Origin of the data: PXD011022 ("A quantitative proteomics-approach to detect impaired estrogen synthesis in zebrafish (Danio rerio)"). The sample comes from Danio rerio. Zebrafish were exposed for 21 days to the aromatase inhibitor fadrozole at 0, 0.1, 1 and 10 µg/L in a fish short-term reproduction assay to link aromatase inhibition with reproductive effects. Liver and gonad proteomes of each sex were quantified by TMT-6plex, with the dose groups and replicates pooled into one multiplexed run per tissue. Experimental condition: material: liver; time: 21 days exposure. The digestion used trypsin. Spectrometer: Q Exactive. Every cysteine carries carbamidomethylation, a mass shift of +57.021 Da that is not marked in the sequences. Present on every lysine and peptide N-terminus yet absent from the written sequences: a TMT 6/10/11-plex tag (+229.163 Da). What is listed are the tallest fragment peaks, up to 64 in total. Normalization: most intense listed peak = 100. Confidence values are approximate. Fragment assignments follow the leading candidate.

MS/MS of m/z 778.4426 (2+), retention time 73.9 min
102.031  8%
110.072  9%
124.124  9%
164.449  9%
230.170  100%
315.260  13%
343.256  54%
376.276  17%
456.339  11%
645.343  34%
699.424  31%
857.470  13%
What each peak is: 376.28 y1 +K, 857.47 y5, 343.26 b1 +L, 456.34 b2 +L, 699.42 b4 +QD, 315.26 a1, 230.17 intact tag
Candidate: LLQDYFNGK - 99%
PTMs: only the fixed ones; Calculated mass: 1554.8812 Da; Share of listed intensity explained: 78%; Backbone bonds with an ion: 4 of 8; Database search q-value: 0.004; Protein match: Heat shock cognate 71 kDa protein (hspa8, Q90473); Location: 349-357; Organism: Danio rerio; Precursor neutral mass: 1554.871 Da; Order not shown by the fragments: Q3-D4, Y5-G8